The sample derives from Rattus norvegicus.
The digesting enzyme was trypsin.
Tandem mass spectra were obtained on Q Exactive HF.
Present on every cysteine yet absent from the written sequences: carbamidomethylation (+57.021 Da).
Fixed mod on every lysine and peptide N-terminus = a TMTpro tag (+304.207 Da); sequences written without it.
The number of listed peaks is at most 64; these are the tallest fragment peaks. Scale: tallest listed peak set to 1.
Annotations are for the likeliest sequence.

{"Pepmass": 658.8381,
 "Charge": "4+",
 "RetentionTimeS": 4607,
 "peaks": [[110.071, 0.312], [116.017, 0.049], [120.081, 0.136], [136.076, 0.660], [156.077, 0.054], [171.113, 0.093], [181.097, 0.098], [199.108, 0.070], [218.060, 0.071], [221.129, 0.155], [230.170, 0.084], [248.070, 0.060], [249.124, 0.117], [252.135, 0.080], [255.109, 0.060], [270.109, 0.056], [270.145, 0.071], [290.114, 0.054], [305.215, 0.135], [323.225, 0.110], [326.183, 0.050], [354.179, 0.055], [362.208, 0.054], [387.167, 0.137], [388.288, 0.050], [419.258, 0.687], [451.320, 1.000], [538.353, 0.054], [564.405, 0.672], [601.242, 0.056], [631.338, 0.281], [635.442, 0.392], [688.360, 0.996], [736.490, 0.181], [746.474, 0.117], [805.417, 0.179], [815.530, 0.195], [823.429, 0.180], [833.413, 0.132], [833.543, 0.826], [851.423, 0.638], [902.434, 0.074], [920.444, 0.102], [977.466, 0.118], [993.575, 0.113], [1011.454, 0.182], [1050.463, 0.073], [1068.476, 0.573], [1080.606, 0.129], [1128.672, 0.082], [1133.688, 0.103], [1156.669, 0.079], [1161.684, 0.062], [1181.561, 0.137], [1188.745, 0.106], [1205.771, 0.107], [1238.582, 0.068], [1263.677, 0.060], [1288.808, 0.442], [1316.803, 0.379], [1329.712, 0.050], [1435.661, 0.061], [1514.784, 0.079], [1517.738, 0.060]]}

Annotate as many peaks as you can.
imm. Y (136.076), GL internal (171.113), PT-H2O internal (181.097), PT internal (199.108), CG internal (218.060), SC internal (248.070), PTA-H2O internal (252.135), PDG internal (270.109), PTA internal (270.145), intact tag (305.215), b1 (419.258), y1 (451.320), y2 (564.405), b3 (631.338), y3 (635.442), b4 (688.360), y4 (736.490), y5-H2O (815.530), a5 (823.429), b5-H2O (833.413), y5 (833.543), b5 (851.423), y6 (993.575), b6 (1011.454), b7-H2O (1050.463), b7 (1068.476), y7 (1080.606), b8 (1181.561), b9 (1238.582), b12-H2O (1435.661)

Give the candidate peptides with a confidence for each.
NPDGYCGLGGTGVSCPTAIK
ID confidence: secure, 99%

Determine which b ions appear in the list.
b1, b3, b4, b5, b6, b7, b8 and b9.

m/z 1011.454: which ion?
Peak m/z 1011.454 -> b6: the first 6 residues (NPDGYC), charge 1+.

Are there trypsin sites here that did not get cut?
None.

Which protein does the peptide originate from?
Mitochondrial peptide methionine sulfoxide reductase (Msra, Q923M1), residues 213 to 232.